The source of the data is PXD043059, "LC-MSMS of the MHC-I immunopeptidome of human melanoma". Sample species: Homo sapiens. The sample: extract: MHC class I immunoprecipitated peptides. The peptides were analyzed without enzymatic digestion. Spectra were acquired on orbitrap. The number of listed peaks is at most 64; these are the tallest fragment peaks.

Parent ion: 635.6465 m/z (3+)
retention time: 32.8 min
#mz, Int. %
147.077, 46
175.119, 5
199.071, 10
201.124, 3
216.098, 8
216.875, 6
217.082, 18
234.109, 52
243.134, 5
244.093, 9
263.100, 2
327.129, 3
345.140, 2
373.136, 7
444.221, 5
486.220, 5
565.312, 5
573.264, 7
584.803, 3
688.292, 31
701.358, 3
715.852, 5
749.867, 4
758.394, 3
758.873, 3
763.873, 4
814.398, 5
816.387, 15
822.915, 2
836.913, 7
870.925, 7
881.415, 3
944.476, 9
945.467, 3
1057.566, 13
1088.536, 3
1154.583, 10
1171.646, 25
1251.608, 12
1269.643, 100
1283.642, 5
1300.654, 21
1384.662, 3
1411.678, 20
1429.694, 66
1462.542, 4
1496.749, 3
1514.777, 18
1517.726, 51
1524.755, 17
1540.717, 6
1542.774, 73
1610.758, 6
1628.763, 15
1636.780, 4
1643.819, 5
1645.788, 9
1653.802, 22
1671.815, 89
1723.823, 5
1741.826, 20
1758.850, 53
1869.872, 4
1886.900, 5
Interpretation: RTGEEDKKINEELESQ
Confidence: 99%
PTMs: none; Chemical formula: C77H129N23O33; Precursor error: +2.8 ppm; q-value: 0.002; Protein match: Small acidic protein (SMAP, O00193); Position in protein: 68-83; Precursor neutral mass: 1903.918 Da; Order not fixed by the main ion series: R1-E4, N10-E11
Fragment matches:
- y1, 147.077
- y2-H2O, 216.098
- y2-NH3, 217.082
- y2, 234.109
- EL internal, 243.134
- NE internal, 244.093
- y3-H2O, 345.140
- NEE internal, 373.136
- b4, 444.221
- INEE internal, 486.220
- b5, 573.264
- b6, 688.292
- b7, 816.387
- b15-H2O++, 870.925
- b8, 944.476
- b9, 1057.566
- b10-NH3, 1154.583
- b11, 1300.654
- b12-H2O, 1411.678
- b12, 1429.694
- a13, 1514.777
- b13-H2O, 1524.755
- b13, 1542.774
- a14, 1643.819
- b14-H2O, 1653.802
- b14, 1671.815
- b15-NH3, 1741.826
- b15, 1758.850